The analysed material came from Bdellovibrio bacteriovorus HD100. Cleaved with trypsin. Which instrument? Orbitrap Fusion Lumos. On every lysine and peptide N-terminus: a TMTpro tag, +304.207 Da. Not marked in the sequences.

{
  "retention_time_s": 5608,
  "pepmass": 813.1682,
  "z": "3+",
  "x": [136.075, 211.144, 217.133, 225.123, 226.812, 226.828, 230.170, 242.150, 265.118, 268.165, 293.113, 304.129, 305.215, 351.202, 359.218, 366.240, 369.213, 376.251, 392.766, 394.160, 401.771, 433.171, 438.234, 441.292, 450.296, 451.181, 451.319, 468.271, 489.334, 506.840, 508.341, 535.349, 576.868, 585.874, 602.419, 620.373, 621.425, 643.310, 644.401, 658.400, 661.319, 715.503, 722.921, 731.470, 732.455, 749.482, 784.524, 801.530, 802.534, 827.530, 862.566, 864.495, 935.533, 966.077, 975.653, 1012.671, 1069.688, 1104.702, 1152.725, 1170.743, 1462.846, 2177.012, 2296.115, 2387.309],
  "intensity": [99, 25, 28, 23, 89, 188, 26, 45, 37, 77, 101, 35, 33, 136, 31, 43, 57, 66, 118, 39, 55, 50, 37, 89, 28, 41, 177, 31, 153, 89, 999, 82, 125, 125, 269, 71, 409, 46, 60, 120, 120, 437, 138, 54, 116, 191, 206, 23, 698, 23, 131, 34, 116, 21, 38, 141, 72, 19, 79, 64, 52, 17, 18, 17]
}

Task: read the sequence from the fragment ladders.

Precursor m/z = 813.1682, charge = 3+, neutral mass = 2436.483 Da.

The y-ion series, read from the C-terminus, with a start of 19.018 (water plus a proton):
y1 451.319: +432.301 = K(+304.21)
y2 508.341: +57.022 = G
y3 621.425: +113.084 = L/I
y4 749.482: +128.057 = Q
y5 862.566: +113.084 = L/I
y6 975.653: +113.087 = L/I
y7 1104.702: +129.049 = E
Taking the last y ion from MH+ leaves 1332.79 = a stretch that the mass alone does not identify

The b series goes from the N-terminus, and its starting value is a proton (1.007):
b1 376.251: +375.244 = A with the terminal +304.21
b2 489.334: +113.083 = L/I
b3 602.419: +113.085 = L/I
b4 715.503: +113.084 = L/I
b5 802.534: +87.031 = S
b7 1012.671: +210.137 = a mass that would fit L/I + P
b8 1069.688: +57.017 = G
b9 1170.743: +101.055 = T
b11 1462.846: +292.103 = a mass that would fit E + Y

Across the two ladders, b 1170.743 to the complement of y 1104.702: 163.05 = Y

Reading, N- to C-terminus: ALLLS<210.137>GTYELLQLGK (unresolved stretches are given as masses). Leu and Ile weigh the same, so both are written L.

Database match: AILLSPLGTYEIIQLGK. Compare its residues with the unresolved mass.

PL weighs 210.137, for the gap of 210.137.
Whole peptide: calculated 2436.485 Da, measured 2436.483.

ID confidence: 99%
Assigned peaks: 136.075 immonium Y | 211.144 int. PL | 242.150 int. IQ | 265.118 int. TY | 268.165 int. PLG | 293.113 int. YE | 305.215 tag ion | 369.213 int. PLGT | 376.251 b1 | 394.160 int. TYE | 451.181 int. GTYE | 451.319 y1 | 489.334 b2 | 508.341 y2 | 602.419 b3 | 621.425 y3 | 661.319 int. PLGTYE | 715.503 b4 | 731.470 y4-H2O | 732.455 y4-NH3 | 749.482 y4 | 784.524 b5-H2O | 802.534 b5 | 862.566 y5 | 966.077 y15-H2O++ | 975.653 y6 | 1012.671 b7 | 1069.688 b8 | 1104.702 y7 | 1152.725 b9-H2O | 1170.743 b9 | 1462.846 b11